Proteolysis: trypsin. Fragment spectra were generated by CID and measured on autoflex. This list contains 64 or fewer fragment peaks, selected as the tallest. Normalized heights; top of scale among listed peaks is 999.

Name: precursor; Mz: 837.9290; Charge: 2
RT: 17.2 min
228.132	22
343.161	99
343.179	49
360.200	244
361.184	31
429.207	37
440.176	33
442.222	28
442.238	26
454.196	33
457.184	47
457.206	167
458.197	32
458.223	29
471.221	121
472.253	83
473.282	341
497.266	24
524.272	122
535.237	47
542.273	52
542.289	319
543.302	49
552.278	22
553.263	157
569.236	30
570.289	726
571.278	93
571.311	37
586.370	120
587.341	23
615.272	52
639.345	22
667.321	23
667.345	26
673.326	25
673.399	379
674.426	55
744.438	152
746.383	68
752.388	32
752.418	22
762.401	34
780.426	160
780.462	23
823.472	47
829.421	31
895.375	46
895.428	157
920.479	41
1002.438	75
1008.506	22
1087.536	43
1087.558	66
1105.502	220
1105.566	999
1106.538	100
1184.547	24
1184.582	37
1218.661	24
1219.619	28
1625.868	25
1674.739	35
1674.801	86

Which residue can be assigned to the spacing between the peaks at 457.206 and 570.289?
Spacing 113.083 -> leucine or isoleucine (L/I), residue mass 113.084.

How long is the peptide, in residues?
The peptide has 15 residues.

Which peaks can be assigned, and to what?
y10 at 1105.57, b5 at 570.29, y6 at 673.40, y4 at 473.28, a5 at 542.29, y3 at 360.20, b4 at 457.21, b7 at 780.43, b5-NH3 at 553.26, y8 at 895.43, y7 at 744.44, int QDNI at 471.22, y5 at 586.37, b3 at 343.16, y10-H2O at 1087.56, y3-NH3 at 343.18, a4 at 429.21, b4-NH3 at 440.18, p-NH3^2 at 829.42, b6 at 667.35, y11 at 1218.66, b11-H2O at 1184.55, y9 at 1008.51, b2 at 228.13, a6 at 639.35, b5-H2O at 552.28

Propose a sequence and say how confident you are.
VQDNIPIC[Trioxidation]ASIIGQR, probability 0.90

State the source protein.
Os01g0178000 protein (P0509B06.2-1, A2ZPW5), residues 261 to 275 (shared; other genes: 1).